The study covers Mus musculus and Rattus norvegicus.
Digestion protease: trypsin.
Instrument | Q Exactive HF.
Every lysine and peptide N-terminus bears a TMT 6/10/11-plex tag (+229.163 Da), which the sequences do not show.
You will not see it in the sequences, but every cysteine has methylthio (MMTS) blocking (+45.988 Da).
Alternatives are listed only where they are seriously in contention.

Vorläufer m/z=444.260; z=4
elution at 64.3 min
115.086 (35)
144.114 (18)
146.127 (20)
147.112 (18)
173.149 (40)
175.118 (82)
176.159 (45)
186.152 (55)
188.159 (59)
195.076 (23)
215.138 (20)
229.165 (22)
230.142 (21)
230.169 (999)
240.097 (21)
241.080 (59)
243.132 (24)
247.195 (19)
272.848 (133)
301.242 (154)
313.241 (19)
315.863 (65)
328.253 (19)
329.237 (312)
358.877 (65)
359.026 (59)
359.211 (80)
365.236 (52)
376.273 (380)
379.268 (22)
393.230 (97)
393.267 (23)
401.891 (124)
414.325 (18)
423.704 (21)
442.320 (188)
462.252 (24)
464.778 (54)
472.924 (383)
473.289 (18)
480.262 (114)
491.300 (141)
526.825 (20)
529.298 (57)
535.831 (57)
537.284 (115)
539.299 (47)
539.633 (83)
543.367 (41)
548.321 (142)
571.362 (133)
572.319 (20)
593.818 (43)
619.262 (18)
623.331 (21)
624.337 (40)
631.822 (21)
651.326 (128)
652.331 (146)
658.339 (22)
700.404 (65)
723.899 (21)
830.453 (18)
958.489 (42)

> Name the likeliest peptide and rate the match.
VLEEEEQRRK - 0.99

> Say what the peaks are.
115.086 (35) [none]
144.114 (18) [none]
146.127 (20) [none]
147.112 (18) [none]
173.149 (40) [none]
175.118 (82) [none]
176.159 (45) [none]
186.152 (55) [none]
188.159 (59) [none]
195.076 (23) [none]
215.138 (20) [none]
229.165 (22) [none]
230.142 (21) [none]
230.169 (999) [tag ion]
240.097 (21) [none]
241.080 (59) [none]
243.132 (24) [none]
247.195 (19) [none]
272.848 (133) [y4^3]
301.242 (154) [a1]
313.241 (19) [none]
315.863 (65) [y5^3]
328.253 (19) [none]
329.237 (312) [b1]
358.877 (65) [y6^3]
359.026 (59) [none]
359.211 (80) [y6^3 M+1]
365.236 (52) [none]
376.273 (380) [y1]
379.268 (22) [none]
393.230 (97) [none]
393.267 (23) [none]
401.891 (124) [y7^3]
414.325 (18) [a2]
423.704 (21) [none]
442.320 (188) [b2]
462.252 (24) [none]
464.778 (54) [y5-17^2]
472.924 (383) [none]
473.289 (18) [y5^2]
480.262 (114) [none]
491.300 (141) [none]
526.825 (20) [none]
529.298 (57) [y6-17^2]
535.831 (57) [none]
537.284 (115) [none]
539.299 (47) [none]
539.633 (83) [none]
543.367 (41) [a3]
548.321 (142) [none]
571.362 (133) [b3]
572.319 (20) [none]
593.818 (43) [y7-17^2]
619.262 (18) [none]
623.331 (21) [none]
624.337 (40) [none]
631.822 (21) [none]
651.326 (128) [none]
652.331 (146) [none]
658.339 (22) [y8-17^2]
700.404 (65) [b4]
723.899 (21) [none]
830.453 (18) [none]
958.489 (42) [b6]

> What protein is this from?
Non-muscle caldesmon (Cald1, Q62736, Rattus norvegicus), residues 317 to 326; it is shared, with other genes numbering 1.

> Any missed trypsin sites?
The number of missed sites is 2: after R8 and R9.